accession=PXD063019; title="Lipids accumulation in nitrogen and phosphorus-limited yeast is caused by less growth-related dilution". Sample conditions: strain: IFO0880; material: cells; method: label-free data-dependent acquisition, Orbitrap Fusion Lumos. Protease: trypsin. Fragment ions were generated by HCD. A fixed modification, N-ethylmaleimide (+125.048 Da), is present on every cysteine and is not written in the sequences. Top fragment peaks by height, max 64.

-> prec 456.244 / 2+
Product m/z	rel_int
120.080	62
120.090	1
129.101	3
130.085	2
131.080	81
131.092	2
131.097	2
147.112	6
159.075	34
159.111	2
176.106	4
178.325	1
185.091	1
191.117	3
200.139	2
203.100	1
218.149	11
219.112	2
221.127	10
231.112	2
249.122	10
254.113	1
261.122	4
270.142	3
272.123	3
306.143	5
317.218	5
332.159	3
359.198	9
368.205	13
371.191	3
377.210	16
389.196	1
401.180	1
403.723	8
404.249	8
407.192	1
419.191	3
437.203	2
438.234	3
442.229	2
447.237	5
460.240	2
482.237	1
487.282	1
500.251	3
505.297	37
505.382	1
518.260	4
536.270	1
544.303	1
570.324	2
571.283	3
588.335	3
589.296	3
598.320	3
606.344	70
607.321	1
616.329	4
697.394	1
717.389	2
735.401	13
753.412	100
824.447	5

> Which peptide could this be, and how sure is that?
SAFTTSVAK, probability 99%

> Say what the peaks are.
  120.080 immonium F
  129.101 y1-H2O
  130.085 y1-NH3
  131.080 a2
  147.112 y1
  159.075 b2
  185.091 internal-TT-H2O
  191.117 internal-AF-CO
  200.139 y2-H2O
  203.100 internal-TT
  218.149 y2
  219.112 internal-AF
  221.127 internal-FT-CO
  231.112 internal-FT-H2O
  249.122 internal-FT
  306.143 b3
  317.218 y3
  368.205 y7-H2O++
  377.210 y7++
  403.723 y8-H2O++
  404.249 y4
  407.192 b4
  437.203 internal-FTTS
  447.237 precursor-H2O++
  487.282 y5-H2O
  505.297 y5
  588.335 y6-H2O
  606.344 y6
  735.401 y7-H2O
  753.412 y7
  824.447 y8

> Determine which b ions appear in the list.
b2, b3 and b4.

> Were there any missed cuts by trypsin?
No, none.